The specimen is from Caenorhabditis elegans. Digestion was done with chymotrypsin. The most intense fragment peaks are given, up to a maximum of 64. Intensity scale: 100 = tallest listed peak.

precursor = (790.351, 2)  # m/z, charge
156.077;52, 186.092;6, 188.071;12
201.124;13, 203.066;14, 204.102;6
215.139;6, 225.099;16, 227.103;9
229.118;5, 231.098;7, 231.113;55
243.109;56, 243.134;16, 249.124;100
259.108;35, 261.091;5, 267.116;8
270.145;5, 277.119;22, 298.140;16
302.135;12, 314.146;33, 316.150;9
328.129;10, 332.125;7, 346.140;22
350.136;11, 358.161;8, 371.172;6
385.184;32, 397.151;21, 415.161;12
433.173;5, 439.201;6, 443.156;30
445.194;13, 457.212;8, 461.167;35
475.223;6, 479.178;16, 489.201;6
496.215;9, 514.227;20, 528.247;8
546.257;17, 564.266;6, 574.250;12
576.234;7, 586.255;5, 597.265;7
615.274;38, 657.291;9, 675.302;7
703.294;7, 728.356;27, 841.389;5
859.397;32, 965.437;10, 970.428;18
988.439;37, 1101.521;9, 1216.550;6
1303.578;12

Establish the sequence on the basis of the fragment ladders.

The precursor at m/z 790.351, charge 2+, has a neutral mass of 1578.687 Da.

y ions, from the C-terminus, starting at water plus a proton (19.018):
y1 156.077: +137.059 = H
y2 243.109: +87.032 = S
y3 314.146: +71.037 = A
y4 385.184: +71.038 = A
y5 514.227: +129.043 = E
y6 615.274: +101.047 = T
y7 728.356: +113.082 = L/I
y8 859.397: +131.041 = M
y9 988.439: +129.042 = E
y10 1101.521: +113.082 = L/I
y11 1216.550: +115.029 = D
y12 1303.578: +87.028 = S
Delta mass, final y ion to intact peptide (MH+): 276.12 = a gap (could be E + F, in either order)

b series from the N-terminal end, starting value H+ (1.007):
b2 277.119: +276.112 = a gap (could be E + F, in either order)
b4 479.178: +202.059 = a gap (could be A + M, or D + S, in either order)
b? 965.437: +486.259 = a gap (residues unknown)

The steps fix <gap 276.112>SDLEMLTEAASH, where a mass stands for residues that they leave open. L is written for L/I.

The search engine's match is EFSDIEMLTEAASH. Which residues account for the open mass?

EF weighs 276.111, for the gap of 276.112.
Total: 1578.687 Da calculated, 1578.687 Da from the precursor.

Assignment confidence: 99%
Ions assigned: y1 = 156.077, int. DI-CO = 201.124, int. SD = 203.066, int. LT = 215.139, y2-H2O = 225.099, int. DI = 229.118, int. TE = 231.098, y2 = 243.109, int. IE = 243.134, a2 = 249.124, b2-H2O = 259.108, int. EM = 261.091, b2 = 277.119, int. SDI-H2O = 298.140, int. TEA = 302.135, y3 = 314.146, int. SDI = 316.150, int. FSD-H2O = 332.125, b3-H2O = 346.140, int. FSD = 350.136, int. DIE = 358.161, y4 = 385.184, int. SDIE = 445.194, b4-H2O = 461.167, int. EMLT = 475.223, b4 = 479.178, int. DIEM = 489.201, y5-H2O = 496.215, y5 = 514.227, b5-H2O = 574.250, y6-H2O = 597.265, y6 = 615.274, b6-H2O = 703.294, y7 = 728.356, y8-H2O = 841.389, y8 = 859.397, b8 = 965.437, y9-H2O = 970.428, y9 = 988.439, y10 = 1101.521, y11 = 1216.550, y12 = 1303.578